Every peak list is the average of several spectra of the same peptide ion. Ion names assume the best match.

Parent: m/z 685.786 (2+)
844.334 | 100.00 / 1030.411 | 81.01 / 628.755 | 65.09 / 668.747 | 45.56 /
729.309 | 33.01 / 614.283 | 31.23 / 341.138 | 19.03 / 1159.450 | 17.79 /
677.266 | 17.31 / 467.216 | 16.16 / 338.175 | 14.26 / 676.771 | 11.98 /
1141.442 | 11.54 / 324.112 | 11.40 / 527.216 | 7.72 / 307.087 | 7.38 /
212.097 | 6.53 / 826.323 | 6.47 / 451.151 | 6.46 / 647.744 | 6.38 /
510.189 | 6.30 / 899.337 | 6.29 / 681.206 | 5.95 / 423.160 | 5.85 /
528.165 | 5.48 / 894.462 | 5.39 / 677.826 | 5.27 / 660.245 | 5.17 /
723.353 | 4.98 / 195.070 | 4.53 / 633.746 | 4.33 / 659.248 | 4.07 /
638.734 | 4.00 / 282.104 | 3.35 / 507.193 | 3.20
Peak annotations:
ion	m/z
y2	338.175
y3	467.216
y4	614.283
y5	729.309
y6	844.334
y7	1030.411
y8	1159.450
y9^2	628.755
b2	212.097
b3	341.138
b4	527.216
y6-18	826.323
y7-17^2	507.193
y8-18	1141.442
b3-17	324.112
b4-17	510.189
parent-18^2	676.771
parent-17^2	677.266
Sequences that fit: {"NPEWN(deam)DFEYR": "very high"}
Modifications: deamidation on N5
Formula: C62H79N15O21
Calculated monoisotopic mass: 1369.5575 Da
Intensity explained: 78%
Backbone bonds with an ion: 8 of 9
Source protein: NAD(P)H-quinone oxidoreductase subunit H, chloroplastic (ndhH, P25709)
Location: 300-309
Order not fixed by the main ion series: Y9-R10

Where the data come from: The biological material was derived from Zea mays. Fragmentation: CID.